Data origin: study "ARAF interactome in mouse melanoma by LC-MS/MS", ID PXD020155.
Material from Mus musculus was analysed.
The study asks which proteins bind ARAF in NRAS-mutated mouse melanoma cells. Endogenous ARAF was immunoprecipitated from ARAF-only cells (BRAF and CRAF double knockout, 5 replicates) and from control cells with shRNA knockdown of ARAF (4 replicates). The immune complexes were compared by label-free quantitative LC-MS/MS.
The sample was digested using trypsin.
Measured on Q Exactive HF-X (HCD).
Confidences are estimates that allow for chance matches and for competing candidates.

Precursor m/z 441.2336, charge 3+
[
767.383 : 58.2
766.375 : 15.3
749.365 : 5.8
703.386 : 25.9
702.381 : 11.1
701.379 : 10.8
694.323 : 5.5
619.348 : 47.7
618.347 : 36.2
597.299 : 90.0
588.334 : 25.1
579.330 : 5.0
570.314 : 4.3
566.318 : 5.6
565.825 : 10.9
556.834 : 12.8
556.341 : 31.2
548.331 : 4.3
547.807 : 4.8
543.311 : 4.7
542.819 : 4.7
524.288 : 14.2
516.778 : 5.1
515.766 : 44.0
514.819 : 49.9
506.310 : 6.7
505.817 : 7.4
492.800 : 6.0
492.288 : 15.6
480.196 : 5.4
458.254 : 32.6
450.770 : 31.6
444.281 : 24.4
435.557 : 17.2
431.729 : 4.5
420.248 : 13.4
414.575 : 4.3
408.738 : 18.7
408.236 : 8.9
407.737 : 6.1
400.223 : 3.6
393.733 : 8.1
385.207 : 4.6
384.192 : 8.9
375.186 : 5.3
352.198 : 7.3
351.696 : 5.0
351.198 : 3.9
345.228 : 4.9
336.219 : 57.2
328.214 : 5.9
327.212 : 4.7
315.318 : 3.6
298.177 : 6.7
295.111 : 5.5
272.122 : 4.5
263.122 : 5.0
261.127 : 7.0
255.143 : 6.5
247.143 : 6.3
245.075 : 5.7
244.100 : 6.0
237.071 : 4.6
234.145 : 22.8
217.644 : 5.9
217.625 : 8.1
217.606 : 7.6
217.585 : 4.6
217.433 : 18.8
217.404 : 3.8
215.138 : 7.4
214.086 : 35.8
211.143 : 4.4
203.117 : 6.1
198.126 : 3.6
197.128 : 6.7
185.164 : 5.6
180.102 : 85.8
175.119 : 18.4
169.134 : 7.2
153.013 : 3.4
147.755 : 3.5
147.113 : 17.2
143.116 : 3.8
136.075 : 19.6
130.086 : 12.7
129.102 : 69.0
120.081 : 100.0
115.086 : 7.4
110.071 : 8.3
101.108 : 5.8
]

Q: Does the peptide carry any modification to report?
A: No, there is none to report.

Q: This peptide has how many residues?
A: Length: 11 residues.

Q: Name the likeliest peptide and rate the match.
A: KYDEDLGRVAR (very strong)

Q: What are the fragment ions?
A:
101.108: a1+
136.075: imm Y
175.119: y1+
327.212: y3-H2O+
336.219: y6++
345.228: y3+
393.733: y7++
435.557: prec-NH3+++
458.254: y8++
515.766: y9++
597.299: y10++

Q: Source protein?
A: Spermatogenesis-associated serine-rich protein 2 (Spats2, Q8K1N4), residues 343 to 353.

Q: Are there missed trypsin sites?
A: 2 in total, after K1 and R8.

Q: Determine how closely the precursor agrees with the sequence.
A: Taking 441.2335 as the calculated m/z, the error equals +0.3 ppm.

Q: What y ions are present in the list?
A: y1, y3, y6, y7, y8, y9 and y10.